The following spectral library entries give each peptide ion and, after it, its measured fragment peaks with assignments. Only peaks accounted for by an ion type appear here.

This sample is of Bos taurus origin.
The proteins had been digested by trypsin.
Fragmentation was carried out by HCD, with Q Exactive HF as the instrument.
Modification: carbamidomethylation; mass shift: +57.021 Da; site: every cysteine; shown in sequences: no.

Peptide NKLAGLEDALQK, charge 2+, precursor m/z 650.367
129.102: 47.5 y1-18
130.085: 8.3 y1-17
143.118: 32.7 int(GL-28)
147.113: 25.5 y1
157.133: 16.7 int(LA-28)
171.113: 16.7 int(GL)
185.129: 9.7 int(LA)
225.134: 9.2 b2-18
226.118: 87.8 b2-17
242.151: 14.9 int(LQ)
243.145: 50.8 b2
257.163: 8.5 y2-18
258.144: 19.2 y2-17
275.171: 15.6 y2
338.218: 22.8 b3-18
339.201: 13.4 b3-17
356.229: 38.0 b3
388.255: 11.4 y3
427.265: 14.6 b4
459.294: 16.7 y4
574.321: 9.2 y5
593.349: 8.5 y11^2+
703.362: 13.6 y6
816.442: 8.7 y7
873.466: 53.4 y8
912.482: 9.5 b9
944.503: 100.0 y9
1057.587: 62.9 y10
Assignment confidence: 99%

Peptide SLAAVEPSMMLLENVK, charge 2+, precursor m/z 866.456
129.102: 49.3 y1-18
147.113: 27.5 y1
173.128: 58.3 a2
201.123: 75.0 b2
242.150: 35.7 int(AAV)
272.160: 100.0 b3
325.189: 17.1 b4-18
343.198: 60.5 b4
357.174: 38.9 int(LEN)
489.262: 19.2 y4
602.357: 19.4 y5
715.437: 20.2 y6
846.474: 16.9 y7
1144.558: 32.7 y10-17
1161.601: 99.9 y10
1290.636: 38.3 y11
1389.715: 18.2 y12
Assignment confidence: 99%

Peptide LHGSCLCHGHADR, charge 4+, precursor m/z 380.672
110.071: 100.0 H immonium
112.086: 6.8 R-17 immonium
133.042: 19.1 C(cam) immonium
167.093: 17.4 int(HG-28)
175.119: 62.2 y1
195.088: 40.4 int(HG)
223.157: 11.6 a2
251.151: 37.8 b2
270.102: 9.6 int(CH-28)
278.135: 16.7 y5^2+
290.147: 15.2 y2
298.097: 17.9 int(CH)
346.667: 45.0 y6^2+
352.401: 13.1 y12^4+
352.651: 15.8 y12^4+ isotope
361.184: 33.9 y3
395.202: 10.3 b4
417.676: 8.0 y7-18^2+
418.168: 15.7 y7-17^2+
426.681: 49.9 y7^2+
442.153: 19.8 int(HGSC)
483.225: 15.6 y8^2+
498.242: 22.7 y4
555.259: 97.6 y5
563.237: 14.1 y9^2+
692.325: 24.8 y6
852.361: 10.1 y7
Assignment confidence: 99%

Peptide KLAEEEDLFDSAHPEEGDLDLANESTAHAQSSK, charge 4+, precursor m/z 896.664
110.072: 44.4 H immonium
129.102: 49.0 y1-18
147.112: 21.7 y1
321.174: 13.4 y3
458.728: 18.7 y9^2+
520.269: 32.0 y5
580.279: 26.5 y11^2+
657.332: 43.5 y6
728.371: 20.1 y7
815.379: 14.9 b7
829.414: 35.5 y8
892.418: 18.4 precursor-17^4+
892.662: 18.4 precursor-17^4+ isotope
916.447: 55.8 y9
928.459: 17.8 b8
1006.946: 24.8 b18^2+
1007.449: 38.7 b18^2+ isotope
1045.484: 31.4 y10
1049.985: 29.4 y20^2+
1120.997: 100.0 b20^2+
1159.533: 53.9 y11
1177.542: 17.5 b21^2+
1213.063: 14.8 b22^2+
1213.565: 27.5 y12-17
1230.583: 26.1 y12
1348.642: 23.4 b12
1485.685: 31.5 b13
Assignment confidence: 99%

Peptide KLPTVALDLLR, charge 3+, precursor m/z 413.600
175.119: 43.7 y1
271.179: 8.0 y2-17
280.164: 12.5 int(PTV-18)
288.203: 21.9 y2
298.175: 20.5 int(PTV)
300.154: 35.6 int(ALD)
315.205: 8.5 y5^2+
401.288: 50.0 y3
422.275: 11.5 b4-18
440.289: 10.7 b4
516.314: 100.0 y4
539.356: 16.6 b5
582.399: 8.7 a6
593.363: 9.7 b6-17
610.394: 9.2 b6
629.395: 55.1 y5
700.436: 28.5 y6
Assignment confidence: 99%